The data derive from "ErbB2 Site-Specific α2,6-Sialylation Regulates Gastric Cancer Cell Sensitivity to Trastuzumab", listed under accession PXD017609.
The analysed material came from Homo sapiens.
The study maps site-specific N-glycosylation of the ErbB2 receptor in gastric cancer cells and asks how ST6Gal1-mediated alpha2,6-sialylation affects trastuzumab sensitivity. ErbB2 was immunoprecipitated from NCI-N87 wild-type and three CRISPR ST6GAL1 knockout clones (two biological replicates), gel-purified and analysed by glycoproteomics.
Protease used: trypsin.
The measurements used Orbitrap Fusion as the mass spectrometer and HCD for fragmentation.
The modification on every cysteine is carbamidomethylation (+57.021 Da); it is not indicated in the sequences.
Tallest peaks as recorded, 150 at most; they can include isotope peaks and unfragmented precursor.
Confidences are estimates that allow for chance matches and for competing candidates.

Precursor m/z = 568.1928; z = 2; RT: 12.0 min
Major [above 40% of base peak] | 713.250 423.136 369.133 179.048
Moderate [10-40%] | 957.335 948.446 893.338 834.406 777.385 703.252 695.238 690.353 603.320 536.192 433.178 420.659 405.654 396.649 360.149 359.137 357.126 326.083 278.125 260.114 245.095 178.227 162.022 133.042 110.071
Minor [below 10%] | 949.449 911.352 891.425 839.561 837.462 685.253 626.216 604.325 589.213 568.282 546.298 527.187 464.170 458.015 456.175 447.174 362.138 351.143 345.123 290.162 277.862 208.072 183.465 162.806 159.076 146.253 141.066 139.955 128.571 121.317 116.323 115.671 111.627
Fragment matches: y1 +C = 179.048, y2 +M[+15.9949] = 326.083, y3 +P = 423.136, b3 +ACH = 369.133, b5 +PC = 626.216, b6 +S = 713.250, b6^2 = 357.126, b7^2 +P = 405.654, b8 +M[+15.9949] = 957.335, y3-64 = 359.137, y6-64 = 703.252, b6-18 = 695.238, b7-18^2 = 396.649, b8-64 = 893.338, a6 = 685.253, p-64^2 = 536.192, internal-PM[+15.9949] = 245.095, internal-PCS = 345.123, internal-PCSPM[+15.9949] = 589.213, imm(H) = 110.071, imm(C(cam)) = 133.042
Putative peptide: ACHPCSPM[+15.9949]C
Estimated probability: 0.99
Molecular formula: C42H66N14O15S4 | Share of listed intensity explained: 58% | Bond coverage: 5 of 8 | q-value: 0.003 | Organism: Homo sapiens | Observed mass: 1134.371 Da | Peptide ends: one end was not made by the enzyme